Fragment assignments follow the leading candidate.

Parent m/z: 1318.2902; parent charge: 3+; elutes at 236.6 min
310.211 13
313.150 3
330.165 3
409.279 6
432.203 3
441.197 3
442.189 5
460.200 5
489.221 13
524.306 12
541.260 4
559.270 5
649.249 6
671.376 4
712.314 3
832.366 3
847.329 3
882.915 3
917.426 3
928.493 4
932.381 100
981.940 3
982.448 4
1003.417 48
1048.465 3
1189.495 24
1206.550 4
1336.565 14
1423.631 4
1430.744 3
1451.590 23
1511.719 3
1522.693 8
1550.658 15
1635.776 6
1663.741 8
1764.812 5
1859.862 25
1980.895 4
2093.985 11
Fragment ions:
| m/z | ion |
|---|---|
| 432.203 | y3 |
| 489.221 | y4 |
| 649.249 | y5 |
| 932.381 | y7 |
| 1003.417 | y8 |
| 1189.495 | y9 |
| 1336.565 | y10 |
| 1451.590 | y11 |
| 1550.658 | y12 |
| 1663.741 | y13 |
| 1859.862 | y15 |
| 460.200 | b5 |
| 559.270 | b6 |
| 832.366 | b9 |
| 1423.631 | b14 |
| 712.314 | b14++ |
| 1522.693 | b15 |
| 1635.776 | b16 |
| 1764.812 | b17 |
| 882.915 | b17++ |
| 1980.895 | b19 |
| 2093.985 | b20 |
| 313.150 | b4-H2O |
| 442.189 | b5-H2O |
| 541.260 | b6-H2O |
| 917.426 | b18-H2O++ |
| 981.940 | b19-H2O++ |
| 310.211 | int LPV |
| 330.165 | int LES |
| 409.279 | int PVLV |
| 524.306 | int PVLVD |
| 671.376 | int PVLVDF |
| 982.448 | b19-H2O++ isotope |
Interpretation: SATAEVSDASFKNDVLESELPVLVDFWAPWC[+57.0215]GPC[+57.0215]R - 99%
Molecular formula: C176H262N44O56S2
Precursor mass error: +1.0 ppm
Order not fixed by the main ion series: S1-E5, S7-A9, S10-D14, S18-E19, P21-V22, P29-W30, P33-R35

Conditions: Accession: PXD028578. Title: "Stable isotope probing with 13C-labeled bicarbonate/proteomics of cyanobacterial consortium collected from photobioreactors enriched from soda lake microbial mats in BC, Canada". The sample originates from Phormidium sp. OSCR. Cell pellets lysed in SDT buffer with bead beating and heating; FASP tryptic digestion; nanoLC on 50 cm PepMap C18 column, 260 min gradient, Q Exactive Plus Orbitrap; 13C/12C of peptides by Calis-p. Sample details: material: cell pellet; treatment: 13C-bicarbonate (2% 13C); setting: stirred photobioreactor, 16:8 h light:dark. Proteins were subjected to digestion with trypsin. Ion dissociation was performed by HCD.